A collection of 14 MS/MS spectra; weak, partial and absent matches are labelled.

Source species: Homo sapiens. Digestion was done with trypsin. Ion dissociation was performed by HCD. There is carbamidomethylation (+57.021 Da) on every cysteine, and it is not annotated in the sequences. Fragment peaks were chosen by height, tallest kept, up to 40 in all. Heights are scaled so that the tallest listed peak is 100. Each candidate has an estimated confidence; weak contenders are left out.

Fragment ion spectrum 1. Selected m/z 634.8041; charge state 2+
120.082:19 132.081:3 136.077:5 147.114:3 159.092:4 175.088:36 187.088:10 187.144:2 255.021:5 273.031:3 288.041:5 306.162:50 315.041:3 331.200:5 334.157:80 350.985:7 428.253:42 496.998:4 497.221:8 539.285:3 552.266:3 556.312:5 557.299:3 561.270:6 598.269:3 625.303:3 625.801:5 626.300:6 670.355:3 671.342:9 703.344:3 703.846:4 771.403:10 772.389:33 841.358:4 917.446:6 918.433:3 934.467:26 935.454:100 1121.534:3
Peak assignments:
147.114: y1 +K
331.200: y3 +PS
428.253: y4 +P
556.312: y5 +Q
671.342: y6 +N(deam)
772.389: y7 +T
935.454: y8 +Y
1121.534: y9 +W
561.270: y9^2
334.157: b2 +FW
497.221: b3 +Y
598.269: b4 +T
841.358: b6 +N(deam)Q
539.285: y5-NH3
917.446: y8-H2O
918.433: y8-NH3
552.266: y9-H2O^2
306.162: a2
625.801: precursor-H2O^2
120.082: imm. F
136.077: imm. Y
159.092: imm. W
626.300: precursor-H2O^2+i
Top candidate: FWYTN(deam)QPPSK
How sure: very likely
Lower-ranked matches: FWYTNQ(deam)PPSK, long shot

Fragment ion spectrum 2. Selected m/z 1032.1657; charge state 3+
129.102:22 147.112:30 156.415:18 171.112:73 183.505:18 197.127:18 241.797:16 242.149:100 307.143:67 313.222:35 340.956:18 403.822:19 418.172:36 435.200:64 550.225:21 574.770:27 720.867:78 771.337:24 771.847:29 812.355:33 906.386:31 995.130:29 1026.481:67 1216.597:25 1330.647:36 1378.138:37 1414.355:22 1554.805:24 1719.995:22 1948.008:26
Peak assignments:
147.112: y1 +K
307.143: y2 +C
435.200: y3 +Q
550.225: y4 +D
574.770: y9^2
771.337: y12^2 +FMD
171.112: b2 +IG
242.149: b3 +A
720.867: b13^2
1216.597: b21^2
1330.647: b23^2 +LD
129.102: y1-H2O
418.172: y3-NH3
1026.481: precursor-NH3^3
Top candidate: IGAVEEELNRVTELFMDNKNELDQCK
How sure: very likely
Lower-ranked matches: none found

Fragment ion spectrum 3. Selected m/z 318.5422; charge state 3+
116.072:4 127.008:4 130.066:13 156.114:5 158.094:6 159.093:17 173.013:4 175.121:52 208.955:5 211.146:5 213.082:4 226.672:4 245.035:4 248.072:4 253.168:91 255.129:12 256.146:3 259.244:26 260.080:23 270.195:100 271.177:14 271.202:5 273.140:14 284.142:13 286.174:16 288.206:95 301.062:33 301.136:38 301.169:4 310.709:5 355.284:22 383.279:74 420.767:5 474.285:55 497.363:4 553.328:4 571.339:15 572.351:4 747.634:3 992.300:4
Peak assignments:
175.121: y1 +R
288.206: y2 +L
474.285: y3 +W
571.339: y4 +P
286.174: y4^2
420.767: y6^2 +RI
270.195: b2 +LR
383.279: b3 +I
158.094: y1-NH3
271.177: y2-NH3
553.328: y4-H2O
253.168: b2-NH3
355.284: a3
211.146: int. IP
256.146: int. PW-CO
284.142: int. PW
159.093: imm. W
Top candidate: LRIPWLR
How sure: near certain
Lower-ranked matches: none found

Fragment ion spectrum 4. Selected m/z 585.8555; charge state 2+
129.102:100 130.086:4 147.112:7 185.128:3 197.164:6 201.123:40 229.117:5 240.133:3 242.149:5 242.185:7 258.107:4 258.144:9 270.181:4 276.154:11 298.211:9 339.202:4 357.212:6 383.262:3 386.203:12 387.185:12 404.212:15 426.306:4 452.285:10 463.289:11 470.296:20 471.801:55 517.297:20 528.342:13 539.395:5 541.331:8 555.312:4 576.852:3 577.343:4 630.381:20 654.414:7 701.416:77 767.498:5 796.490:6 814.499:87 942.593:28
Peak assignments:
147.112: y1 +K
701.416: y6
814.499: y7 +L
942.593: y8 +K
471.801: y8^2
229.117: b2 +LD
357.212: b3 +K
470.296: b4 +L
129.102: y1-H2O
130.086: y1-NH3
796.490: y7-H2O
463.289: y8-NH3^2
339.202: b3-H2O
452.285: b4-H2O
201.123: a2
576.852: precursor-H2O^2
577.343: precursor-NH3^2
185.128: int. LA
242.149: int. LQ
242.185: int. KL
Top candidate: LDKLELQLAK
How sure: likely
Lower-ranked matches: none found

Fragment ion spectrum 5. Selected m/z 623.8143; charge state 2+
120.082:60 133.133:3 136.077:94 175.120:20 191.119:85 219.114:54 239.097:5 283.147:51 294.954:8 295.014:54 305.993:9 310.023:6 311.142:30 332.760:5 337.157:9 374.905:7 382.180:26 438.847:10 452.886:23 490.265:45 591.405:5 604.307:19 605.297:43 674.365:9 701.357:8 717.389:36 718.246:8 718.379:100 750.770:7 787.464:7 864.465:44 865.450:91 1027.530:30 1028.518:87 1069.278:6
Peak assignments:
175.120: y1 +R
490.265: y4 +SVE
605.297: y5 +N(deam)
718.379: y6 +L
865.450: y7 +F
1028.518: y8 +Y
219.114: b2 +AF
382.180: b3 +Y
701.357: y6-NH3
191.119: a2
283.147: int. FY-CO
311.142: int. FY
120.082: imm. F
136.077: imm. Y
Top candidate: AFYFLN(deam)SVER
How sure: near certain
Lower-ranked matches: none found

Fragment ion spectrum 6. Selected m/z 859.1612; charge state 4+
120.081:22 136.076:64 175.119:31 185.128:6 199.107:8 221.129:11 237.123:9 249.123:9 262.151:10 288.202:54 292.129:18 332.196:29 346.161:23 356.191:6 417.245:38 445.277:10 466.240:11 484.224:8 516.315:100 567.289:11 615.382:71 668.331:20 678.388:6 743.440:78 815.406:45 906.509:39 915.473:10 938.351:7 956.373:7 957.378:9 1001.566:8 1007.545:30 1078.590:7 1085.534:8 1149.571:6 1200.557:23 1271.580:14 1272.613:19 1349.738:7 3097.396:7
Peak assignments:
175.119: y1 +R
288.202: y2 +L
417.245: y3 +E
516.315: y4 +V
615.382: y5 +V
743.440: y6 +Q
906.509: y7 +Y
1007.545: y8 +T
1078.590: y9 +A
249.123: b2 +FT
938.351: b8-H2O
221.129: a2
199.107: int. PT
292.129: int. YQ
120.081: imm. F
136.076: imm. Y
Top candidate: FTYDQDGEPIQTFHFQAPTMATYQVVELR with an M+1 precursor
How sure: very likely
Lower-ranked matches: none found

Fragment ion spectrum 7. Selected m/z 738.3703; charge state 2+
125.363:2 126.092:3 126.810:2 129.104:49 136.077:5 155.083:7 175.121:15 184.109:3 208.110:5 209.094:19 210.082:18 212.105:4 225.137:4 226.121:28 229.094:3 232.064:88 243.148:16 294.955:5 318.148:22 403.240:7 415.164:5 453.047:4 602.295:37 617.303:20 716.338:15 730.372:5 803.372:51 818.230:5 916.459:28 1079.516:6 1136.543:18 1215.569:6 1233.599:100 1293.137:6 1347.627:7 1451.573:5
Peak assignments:
175.121: y1 +R
602.295: y6
716.338: y7 +N
803.372: y8 +S
916.459: y9 +L
1079.516: y10 +Y
1136.543: y11 +G
1233.599: y12 +P
617.303: y12^2
243.148: b2 +KN
225.137: b2-H2O
226.121: b2-NH3
155.083: int. PG
184.109: int. NP-CO
212.105: int. NP
318.148: int. PGY
136.077: imm. Y
Top candidate: KNPGYLSNPASGDR
How sure: near certain
Lower-ranked matches: none found

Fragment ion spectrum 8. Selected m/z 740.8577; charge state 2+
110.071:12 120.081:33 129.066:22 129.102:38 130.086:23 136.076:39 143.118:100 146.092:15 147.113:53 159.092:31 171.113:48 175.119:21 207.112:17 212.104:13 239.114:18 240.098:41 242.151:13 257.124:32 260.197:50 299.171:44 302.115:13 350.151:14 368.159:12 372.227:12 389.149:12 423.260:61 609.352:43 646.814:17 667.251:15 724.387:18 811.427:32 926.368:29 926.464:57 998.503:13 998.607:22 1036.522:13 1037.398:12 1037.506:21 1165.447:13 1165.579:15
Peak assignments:
147.113: y1 +K
260.197: y2 +L
423.260: y3 +Y
171.113: b2 +GL
299.171: b3 +Q
129.102: y1-H2O
130.086: y1-NH3
143.118: a2
242.151: int. LQ
257.124: int. QQ
302.115: int. DW
350.151: int. WY
136.076: imm. Y
159.092: imm. W
Top candidate: GLQQQN(deam)SDWYLK
How sure: long shot
Lower-ranked matches: GLQQQ(deam)NSDWYLK, long shot; GLQQ(deam)QNSDWYLK, long shot

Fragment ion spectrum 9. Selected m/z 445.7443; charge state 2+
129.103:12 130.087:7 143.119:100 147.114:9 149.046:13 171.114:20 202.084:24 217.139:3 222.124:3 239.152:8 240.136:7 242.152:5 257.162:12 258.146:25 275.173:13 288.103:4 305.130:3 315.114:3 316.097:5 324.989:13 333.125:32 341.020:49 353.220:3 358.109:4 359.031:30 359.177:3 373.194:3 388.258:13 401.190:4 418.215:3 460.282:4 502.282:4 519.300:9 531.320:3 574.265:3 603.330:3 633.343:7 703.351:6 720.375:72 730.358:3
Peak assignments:
147.114: y1 +K
275.173: y2 +Q
388.258: y3 +L
519.300: y4 +M
633.343: y5 +N
720.375: y6 +S
171.114: b2 +AV
258.146: b3 +S
129.103: y1-H2O
130.087: y1-NH3
257.162: y2-H2O
703.351: y6-NH3
240.136: b3-H2O
143.119: a2
202.084: int. SN
242.152: int. LQ
315.114: int. SNM-H2O
333.125: int. SNM
359.177: int. NML
373.194: int. MLQ
Top candidate: AVSNMLQK
How sure: near certain
Lower-ranked matches: none found

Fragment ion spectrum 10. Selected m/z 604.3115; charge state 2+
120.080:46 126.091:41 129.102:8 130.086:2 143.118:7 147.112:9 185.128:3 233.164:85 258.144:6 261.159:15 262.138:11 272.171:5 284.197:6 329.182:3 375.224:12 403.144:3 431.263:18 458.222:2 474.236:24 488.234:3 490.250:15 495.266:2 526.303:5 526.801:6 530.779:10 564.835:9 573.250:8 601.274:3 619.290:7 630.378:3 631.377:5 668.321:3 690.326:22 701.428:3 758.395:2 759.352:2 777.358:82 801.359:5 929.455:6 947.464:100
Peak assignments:
147.112: y1 +K
262.138: y2 +D
375.224: y3 +L
490.250: y4 +D
619.290: y5 +E
690.326: y6 +A
777.358: y7 +S
947.464: y8 +K(ac)
474.236: y8^2
530.779: y9^2 +I
261.159: b2 +FI
431.263: b3 +K(ac)
129.102: y1-H2O
130.086: y1-NH3
601.274: y5-H2O
759.352: y7-H2O
929.455: b8-NH3
233.164: a2
258.144: int. K(ac)S
284.197: int. IK(ac)
329.182: int. K(ac)SA
403.144: int. SAED
458.222: int. K(ac)SAE
120.080: imm. F
126.091: imm. K(ac)-NH3
143.118: imm. K(ac)
Top candidate: FIK(ac)SAEDLDK
How sure: near certain
Lower-ranked matches: none found

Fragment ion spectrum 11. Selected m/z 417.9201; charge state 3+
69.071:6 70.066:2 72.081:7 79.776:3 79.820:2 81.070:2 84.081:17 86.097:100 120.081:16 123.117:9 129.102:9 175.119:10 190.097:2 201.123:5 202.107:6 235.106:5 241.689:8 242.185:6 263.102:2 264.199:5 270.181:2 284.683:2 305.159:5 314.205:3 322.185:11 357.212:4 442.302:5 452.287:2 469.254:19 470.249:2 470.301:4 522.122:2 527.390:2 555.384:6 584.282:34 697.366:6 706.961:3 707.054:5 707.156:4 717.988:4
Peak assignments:
175.119: y1 +R
322.185: y2 +F
469.254: y3 +F
584.282: y4 +D
697.366: y5 +I
242.185: b2 +LK
442.302: b4 +SL
555.384: b5 +L
305.159: y2-NH3
527.390: a5
201.123: int. SL
235.106: int. DF-CO
263.102: int. DF
314.205: int. SLL
84.081: imm. K-NH3
86.097: imm. L/I
120.081: imm. F
Top candidate: LKSLLIDFFR
How sure: near certain
Lower-ranked matches: none found

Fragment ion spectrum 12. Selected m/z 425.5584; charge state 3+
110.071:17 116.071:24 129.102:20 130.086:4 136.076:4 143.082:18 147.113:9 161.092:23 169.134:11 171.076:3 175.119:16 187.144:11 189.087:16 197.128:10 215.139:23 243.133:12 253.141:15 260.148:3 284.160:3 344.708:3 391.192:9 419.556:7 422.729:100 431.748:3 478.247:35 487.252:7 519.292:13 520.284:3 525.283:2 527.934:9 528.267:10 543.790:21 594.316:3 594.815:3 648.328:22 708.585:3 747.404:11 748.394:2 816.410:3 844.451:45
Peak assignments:
147.113: y1 +K
648.328: y5
747.404: y6 +V
844.451: y7 +P
422.729: y7^2
543.790: y9^2 +EL
594.316: y10^2 +T
189.087: b2 +ST
528.267: b5 +ELP
129.102: y1-H2O
130.086: y1-NH3
171.076: b2-H2O
161.092: a2
419.556: precursor-H2O^3
169.134: int. PV-CO
197.128: int. PV
215.139: int. EL-CO
243.133: int. EL
594.815: y10^2+i
Top candidate: STELPVDWSIK
How sure: very likely
Lower-ranked matches: none found

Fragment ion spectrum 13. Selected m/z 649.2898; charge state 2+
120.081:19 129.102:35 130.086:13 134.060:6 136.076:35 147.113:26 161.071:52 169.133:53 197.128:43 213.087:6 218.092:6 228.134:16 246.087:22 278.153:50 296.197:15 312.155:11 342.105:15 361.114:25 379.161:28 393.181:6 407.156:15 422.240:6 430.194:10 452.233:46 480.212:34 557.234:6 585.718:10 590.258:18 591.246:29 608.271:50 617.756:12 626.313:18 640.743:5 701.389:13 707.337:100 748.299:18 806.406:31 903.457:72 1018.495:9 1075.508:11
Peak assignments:
147.113: y1 +K
278.153: y2 +M
393.181: y3 +D
480.212: y4 +S
608.271: y5 +Q
707.337: y6 +V
806.406: y7 +V
591.246: b5
129.102: y1-H2O
130.086: y1-NH3
590.258: y5-H2O
430.194: int. VQSD
120.081: imm. F
Top candidate: (carb)-FDDAVVQSDMK
How sure: near certain
Lower-ranked matches: none found

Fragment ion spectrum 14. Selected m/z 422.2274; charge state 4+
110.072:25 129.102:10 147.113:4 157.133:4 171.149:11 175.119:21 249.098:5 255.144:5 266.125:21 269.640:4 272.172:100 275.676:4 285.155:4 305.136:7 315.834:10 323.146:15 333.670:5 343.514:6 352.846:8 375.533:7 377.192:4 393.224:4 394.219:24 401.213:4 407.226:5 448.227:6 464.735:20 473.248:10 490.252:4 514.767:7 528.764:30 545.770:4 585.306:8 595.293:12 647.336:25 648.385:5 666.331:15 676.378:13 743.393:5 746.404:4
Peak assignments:
175.119: y1 +R
272.172: y2 +P
401.213: y3 +E
269.640: y4^2 +H
595.293: y5 +G
666.331: y6 +A
333.670: y6^2
490.252: y9^2 +AEI
394.219: b3 +KHQ
255.144: y2-NH3
545.770: y10-NH3^2
377.192: b3-NH3
448.227: b4-NH3
266.125: int. HQ
110.072: imm. H
Top candidate: KHQALQAEIAGHEPR with an M+1 precursor
How sure: very likely
Lower-ranked matches: none found